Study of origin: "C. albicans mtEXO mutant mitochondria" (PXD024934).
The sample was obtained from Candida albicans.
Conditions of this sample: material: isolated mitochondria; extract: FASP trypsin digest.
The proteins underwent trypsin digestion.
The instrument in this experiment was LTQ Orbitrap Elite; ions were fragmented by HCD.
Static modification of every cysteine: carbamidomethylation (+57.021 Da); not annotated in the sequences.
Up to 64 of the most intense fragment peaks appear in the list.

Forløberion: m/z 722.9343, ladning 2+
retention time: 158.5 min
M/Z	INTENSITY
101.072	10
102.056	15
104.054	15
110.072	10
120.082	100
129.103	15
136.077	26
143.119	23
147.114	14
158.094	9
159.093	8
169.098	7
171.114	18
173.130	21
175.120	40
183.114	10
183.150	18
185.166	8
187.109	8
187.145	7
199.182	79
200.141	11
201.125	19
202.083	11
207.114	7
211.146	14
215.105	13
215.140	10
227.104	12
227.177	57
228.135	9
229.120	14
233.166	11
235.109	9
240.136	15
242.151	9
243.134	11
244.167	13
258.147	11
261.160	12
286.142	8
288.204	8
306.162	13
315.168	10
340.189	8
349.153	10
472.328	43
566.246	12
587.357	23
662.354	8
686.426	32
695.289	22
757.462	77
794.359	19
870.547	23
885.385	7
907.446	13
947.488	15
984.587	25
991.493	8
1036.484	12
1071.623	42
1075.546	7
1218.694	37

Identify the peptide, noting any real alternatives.
1) LLFSNLAVDAILR (99%)

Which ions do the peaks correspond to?
120.082 is imm. F, 199.182 is a2, 757.462 is y7, 227.177 is b2, 472.328 is y4, 1071.623 is y10, 175.120 is y1, 1218.694 is y11, 686.426 is y6, 984.587 is y9, 143.119 is internal AV-CO, 587.357 is y5, 870.547 is y8, 171.114 is internal AV, 261.160 is internal LF, 200.141 is internal NL-CO, 233.166 is internal LF-CO, 202.083 is internal SN, 315.168 is internal SNL, 349.153 is internal FSN, 228.135 is internal NL, 158.094 is y1-NH3, 235.109 is internal FS, 288.204 is y2, 286.142 is internal AVD, 207.114 is internal FS-CO
Probable co-eluting peptide: VDTIDDPEMLELVEMEMR (3+), giving 215.105 is b2, 306.162 is y2, 566.246 is y4, 695.289 is y5, 794.359 is y6, 885.385 is b8, 907.446 is y7, 1036.484 is y8